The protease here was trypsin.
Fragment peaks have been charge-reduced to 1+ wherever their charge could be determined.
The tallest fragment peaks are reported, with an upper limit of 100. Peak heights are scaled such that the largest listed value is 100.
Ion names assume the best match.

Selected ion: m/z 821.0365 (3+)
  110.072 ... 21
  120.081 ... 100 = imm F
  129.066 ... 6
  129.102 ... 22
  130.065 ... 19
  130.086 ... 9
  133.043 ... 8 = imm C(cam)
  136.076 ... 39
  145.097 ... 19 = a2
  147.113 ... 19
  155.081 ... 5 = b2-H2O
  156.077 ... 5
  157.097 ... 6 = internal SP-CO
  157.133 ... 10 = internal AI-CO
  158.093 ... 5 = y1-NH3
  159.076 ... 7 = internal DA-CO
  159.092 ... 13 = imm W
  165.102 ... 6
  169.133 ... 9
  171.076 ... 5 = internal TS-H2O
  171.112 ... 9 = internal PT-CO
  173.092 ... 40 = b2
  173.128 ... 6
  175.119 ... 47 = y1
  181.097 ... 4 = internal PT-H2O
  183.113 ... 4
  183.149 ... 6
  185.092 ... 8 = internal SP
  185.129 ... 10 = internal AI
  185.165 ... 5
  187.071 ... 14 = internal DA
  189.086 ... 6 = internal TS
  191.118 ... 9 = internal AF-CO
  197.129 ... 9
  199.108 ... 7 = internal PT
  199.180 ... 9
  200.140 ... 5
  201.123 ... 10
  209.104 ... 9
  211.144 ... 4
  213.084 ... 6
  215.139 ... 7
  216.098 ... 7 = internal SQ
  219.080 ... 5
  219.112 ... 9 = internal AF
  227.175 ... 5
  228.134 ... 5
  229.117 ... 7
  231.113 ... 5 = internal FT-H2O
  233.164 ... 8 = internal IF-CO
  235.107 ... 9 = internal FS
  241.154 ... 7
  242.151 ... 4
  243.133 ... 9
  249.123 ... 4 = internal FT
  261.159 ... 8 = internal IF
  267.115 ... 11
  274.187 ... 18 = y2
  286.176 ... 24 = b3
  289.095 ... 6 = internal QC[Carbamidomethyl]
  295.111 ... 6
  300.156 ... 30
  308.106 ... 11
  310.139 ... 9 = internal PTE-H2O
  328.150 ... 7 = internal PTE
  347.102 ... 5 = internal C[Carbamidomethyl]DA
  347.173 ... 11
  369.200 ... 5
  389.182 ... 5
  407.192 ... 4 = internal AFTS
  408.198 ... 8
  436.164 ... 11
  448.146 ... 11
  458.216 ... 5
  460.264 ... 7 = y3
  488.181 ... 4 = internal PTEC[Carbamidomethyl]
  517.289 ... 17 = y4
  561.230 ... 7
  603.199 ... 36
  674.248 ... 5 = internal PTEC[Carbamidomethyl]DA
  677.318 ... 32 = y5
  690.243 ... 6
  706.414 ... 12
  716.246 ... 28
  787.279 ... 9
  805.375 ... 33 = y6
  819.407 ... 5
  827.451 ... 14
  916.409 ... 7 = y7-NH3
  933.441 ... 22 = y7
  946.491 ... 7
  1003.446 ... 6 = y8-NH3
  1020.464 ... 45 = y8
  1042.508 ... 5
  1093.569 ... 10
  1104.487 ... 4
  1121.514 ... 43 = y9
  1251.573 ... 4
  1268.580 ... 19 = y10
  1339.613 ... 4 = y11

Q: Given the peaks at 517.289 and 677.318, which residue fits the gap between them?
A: Subtraction gives 160.029, which matches the residue mass of cysteine (C) with carbamidomethylation (160.031).

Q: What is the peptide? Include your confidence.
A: TAIFSPTEC[Carbamidomethyl]DAFTSQQC[Carbamidomethyl]GWVR
Est. probability: 0.99
Other possibilities: none

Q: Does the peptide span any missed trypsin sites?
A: Missed sites: 0.